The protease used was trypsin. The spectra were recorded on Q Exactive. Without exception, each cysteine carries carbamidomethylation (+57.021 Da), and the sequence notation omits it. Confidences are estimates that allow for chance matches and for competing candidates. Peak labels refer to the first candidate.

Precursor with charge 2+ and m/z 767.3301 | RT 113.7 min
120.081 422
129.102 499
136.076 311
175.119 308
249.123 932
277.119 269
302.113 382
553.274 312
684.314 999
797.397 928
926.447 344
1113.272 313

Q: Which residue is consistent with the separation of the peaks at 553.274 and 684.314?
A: Observed difference: 131.040. Matching residue: methionine (M). Residue mass: 131.040.

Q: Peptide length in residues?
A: It contains 12 residues.

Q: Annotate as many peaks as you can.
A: 120.081 imm(F), 136.076 imm(Y), 175.119 y1+, 249.123 a2+, 277.119 b2+, 553.274 y4+, 684.314 y5+, 797.397 y6+, 926.447 y7+

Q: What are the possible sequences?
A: EFTDDEIMTNYR
Assignment confidence: confident
Other contenders: none